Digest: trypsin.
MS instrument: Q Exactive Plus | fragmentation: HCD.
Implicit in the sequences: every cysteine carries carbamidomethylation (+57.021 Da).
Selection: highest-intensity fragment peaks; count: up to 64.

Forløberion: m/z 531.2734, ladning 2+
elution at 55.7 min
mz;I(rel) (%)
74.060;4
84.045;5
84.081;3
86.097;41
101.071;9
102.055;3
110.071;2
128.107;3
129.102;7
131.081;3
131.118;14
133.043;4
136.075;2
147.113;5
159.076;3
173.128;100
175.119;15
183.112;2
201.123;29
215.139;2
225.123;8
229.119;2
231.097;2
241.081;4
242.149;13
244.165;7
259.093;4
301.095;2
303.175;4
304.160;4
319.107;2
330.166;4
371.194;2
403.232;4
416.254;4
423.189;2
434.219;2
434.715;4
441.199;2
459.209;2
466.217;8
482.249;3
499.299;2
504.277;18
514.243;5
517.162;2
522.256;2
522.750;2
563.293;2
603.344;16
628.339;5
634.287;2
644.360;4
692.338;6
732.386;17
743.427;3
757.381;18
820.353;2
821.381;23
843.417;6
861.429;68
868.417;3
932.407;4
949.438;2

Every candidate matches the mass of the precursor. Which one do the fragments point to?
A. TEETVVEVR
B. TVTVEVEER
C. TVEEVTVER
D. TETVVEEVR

Choose C, TVEEVTVER.

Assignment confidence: 90%
What each peak is:
175.119 y(1) +R
304.160 y(2) +E
403.232 y(3) +V
504.277 y(4) +T
603.344 y(5) +V
732.386 y(6) +E
861.429 y(7) +E
201.123 b(2) +TV
330.166 b(3) +E
459.209 b(4) +E
843.417 y(7)-H2O
183.112 b(2)-H2O
441.199 b(4)-H2O
74.060 a(1)
173.128 a(2)
229.119 int. VE
231.097 int. EE-CO
241.081 int. EE-H2O
259.093 int. EE
84.045 Imm-E-H2O
102.055 Imm-E
Likely also present: LQEEM[Oxidation]LQR [z=2] - b(2) 242.149, y(2) 303.175, b(3) 371.194, y(4) 563.293, y(5) 692.338, y(6) 821.381, y(7) 949.438